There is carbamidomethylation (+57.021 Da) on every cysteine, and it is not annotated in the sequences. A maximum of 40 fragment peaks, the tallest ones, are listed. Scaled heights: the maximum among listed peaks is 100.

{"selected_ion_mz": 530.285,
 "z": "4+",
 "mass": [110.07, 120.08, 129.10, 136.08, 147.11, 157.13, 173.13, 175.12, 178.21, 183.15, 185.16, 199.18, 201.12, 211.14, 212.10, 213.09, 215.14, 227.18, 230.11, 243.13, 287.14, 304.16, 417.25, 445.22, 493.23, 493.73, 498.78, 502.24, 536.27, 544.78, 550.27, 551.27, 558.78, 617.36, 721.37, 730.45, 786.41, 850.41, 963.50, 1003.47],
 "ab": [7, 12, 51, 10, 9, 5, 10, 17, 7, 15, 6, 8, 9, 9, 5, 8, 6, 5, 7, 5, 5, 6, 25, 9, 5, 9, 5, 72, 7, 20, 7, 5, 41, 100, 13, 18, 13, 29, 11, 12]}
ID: no confident match

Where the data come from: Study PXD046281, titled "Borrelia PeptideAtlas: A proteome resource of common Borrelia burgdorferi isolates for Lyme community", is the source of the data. Source species: Borreliella burgdorferi. Recorded for this sample: run type: fraction series; strain: B31-5A4; extract: total proteome, high pH reversed-phase fractionation; fraction: fraction 7.